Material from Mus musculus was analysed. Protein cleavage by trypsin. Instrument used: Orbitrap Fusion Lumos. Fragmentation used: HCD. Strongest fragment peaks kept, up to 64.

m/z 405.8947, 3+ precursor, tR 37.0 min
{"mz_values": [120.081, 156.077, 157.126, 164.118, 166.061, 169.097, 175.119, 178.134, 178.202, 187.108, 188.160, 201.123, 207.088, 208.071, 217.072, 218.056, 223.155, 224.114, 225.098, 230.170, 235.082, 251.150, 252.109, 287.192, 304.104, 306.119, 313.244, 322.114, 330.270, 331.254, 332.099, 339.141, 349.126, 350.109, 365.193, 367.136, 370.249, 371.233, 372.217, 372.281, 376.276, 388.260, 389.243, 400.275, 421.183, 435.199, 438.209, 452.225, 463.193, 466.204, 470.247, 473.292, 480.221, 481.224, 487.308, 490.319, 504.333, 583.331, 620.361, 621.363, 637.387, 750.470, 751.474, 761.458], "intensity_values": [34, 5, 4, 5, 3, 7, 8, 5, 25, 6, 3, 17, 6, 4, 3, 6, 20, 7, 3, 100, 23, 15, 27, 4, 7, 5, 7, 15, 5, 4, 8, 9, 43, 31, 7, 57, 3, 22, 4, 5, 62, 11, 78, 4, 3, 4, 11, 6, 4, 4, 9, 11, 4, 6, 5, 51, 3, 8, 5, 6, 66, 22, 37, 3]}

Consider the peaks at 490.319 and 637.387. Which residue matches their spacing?
The residue mass of phenylalanine (F) is 147.068, which matches the gap of 147.068.

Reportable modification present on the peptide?
Reportable modification: yes; a TMT 6/10/11-plex tag on K8.

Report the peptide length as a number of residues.
It has 8 residues.

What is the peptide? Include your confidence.
VDNHLFNK[+229.1629]
Probability: 98%

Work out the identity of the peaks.
376.276	y1
490.319	y2
637.387	y3
750.470	y4
466.204	b4
473.292	y2-17
620.361	y3-17
187.108	a2
438.209	a4
365.193	int NHL
367.136	int DNH
480.221	int DNHL
120.081	F immonium
230.170	intact tag

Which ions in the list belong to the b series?
b4.

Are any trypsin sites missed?
No site was missed.

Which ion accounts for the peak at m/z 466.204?
m/z 466.204 corresponds to b4, i.e. the first 4 residues (VDNH), charge 1+.

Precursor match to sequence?
Error in ppm: +1.0 (calculated m/z 405.8943).